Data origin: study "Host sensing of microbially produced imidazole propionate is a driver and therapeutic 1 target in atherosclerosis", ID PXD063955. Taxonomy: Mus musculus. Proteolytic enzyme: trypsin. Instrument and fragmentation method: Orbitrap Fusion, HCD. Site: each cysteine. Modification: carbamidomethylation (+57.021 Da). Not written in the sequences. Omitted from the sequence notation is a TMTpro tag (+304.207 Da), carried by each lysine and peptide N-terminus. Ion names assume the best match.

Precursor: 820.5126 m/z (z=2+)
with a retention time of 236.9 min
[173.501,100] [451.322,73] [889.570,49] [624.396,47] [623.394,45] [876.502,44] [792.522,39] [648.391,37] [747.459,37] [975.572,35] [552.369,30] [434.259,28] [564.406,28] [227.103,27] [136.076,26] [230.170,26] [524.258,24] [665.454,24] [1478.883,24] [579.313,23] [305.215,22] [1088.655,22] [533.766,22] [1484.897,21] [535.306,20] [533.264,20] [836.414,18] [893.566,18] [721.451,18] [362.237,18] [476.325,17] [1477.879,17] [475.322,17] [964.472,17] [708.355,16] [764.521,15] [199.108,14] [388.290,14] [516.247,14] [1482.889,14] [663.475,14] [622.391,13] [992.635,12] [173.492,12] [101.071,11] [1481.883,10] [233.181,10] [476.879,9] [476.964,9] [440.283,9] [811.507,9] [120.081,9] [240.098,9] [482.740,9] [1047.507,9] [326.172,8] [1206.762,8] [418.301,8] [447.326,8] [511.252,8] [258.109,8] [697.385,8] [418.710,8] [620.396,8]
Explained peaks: {"305.215": "intact tag", "434.259": "b1", "451.322": "y1", "535.306": "b2", "552.369": "y2", "620.396": "a3", "648.391": "b3", "665.454": "y3", "747.459": "b4", "764.521": "y4", "811.507": "precursor-H2O^2+", "876.502": "b5", "893.566": "y5", "975.572": "b6", "992.635": "y6", "1088.655": "b7", "1206.762": "y8"}
Leading candidate: ETLVEVLTK - 99%
Modified residues: only the fixed ones; Calculated monoisotopic mass: 1639.0053 Da; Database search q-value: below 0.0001; From protein: Unconventional myosin-IXb (Myo9b, Q9QY06); Position in protein: 447-455; Neutral mass: 1639.011 Da; Order not shown by the fragments: none